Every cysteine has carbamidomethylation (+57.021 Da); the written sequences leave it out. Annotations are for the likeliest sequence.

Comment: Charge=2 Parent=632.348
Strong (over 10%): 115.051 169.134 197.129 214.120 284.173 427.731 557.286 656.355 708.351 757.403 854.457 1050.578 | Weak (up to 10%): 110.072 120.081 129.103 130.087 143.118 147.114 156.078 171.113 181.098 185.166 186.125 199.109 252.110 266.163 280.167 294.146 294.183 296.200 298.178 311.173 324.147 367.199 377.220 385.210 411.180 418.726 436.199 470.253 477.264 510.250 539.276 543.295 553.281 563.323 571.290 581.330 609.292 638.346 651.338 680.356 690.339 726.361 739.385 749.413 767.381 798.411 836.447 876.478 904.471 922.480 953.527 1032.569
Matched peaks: 147.114 y1 +K | 284.173 y2 +H | 470.253 y3 +W | 557.286 y4 +S | 656.355 y5 +V | 757.403 y6 +T | 854.457 y7 +P | 427.731 y7^2 | 953.527 y8 +V | 477.264 y8^2 | 1050.578 y9 +P | 115.051 b1 +(carb)-A | 214.120 b2 +V | 311.173 b3 +P | 129.103 y1-H2O | 130.087 y1-NH3 | 266.163 y2-H2O | 539.276 y4-H2O | 638.346 y5-H2O | 836.447 y7-H2O | 418.726 y7-H2O^2 | 1032.569 y9-H2O | 186.125 a2 | 169.134 int(VP-CO) | 171.113 int(PT-CO) | 181.098 int(PT-H2O) | 197.129 int(VP) | 199.109 int(PT) | 280.167 int(VPT-H2O) | 294.183 int(PVP) | 296.200 int(VPV) | 298.178 int(VPT) | 324.147 int(WH) | 385.210 int(PTVS) | 411.180 int(SWH) | 510.250 int(VSWH) | 571.290 int(PTVSW) | 581.330 int(PVPTVS) | 708.351 int(PTVSWH) | 110.072 imm. H
Top hit: (carb)-AVPVPTVSWHK
Est. probability: 0.99
Monoisotopic mass: 1262.6772 Da
Matched intensity: 89%
Order not shown by the fragments: none

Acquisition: The sample is from Homo sapiens. The sample: clinical group: histologically normal; time: adult; material: heart; extract: basic reversed-phase peptide fractionation; method: basic reversed-phase fractionation, LTQ Orbitrap Velos; fraction: 18. For digestion, trypsin was used. The spectra were recorded with HCD fragmentation.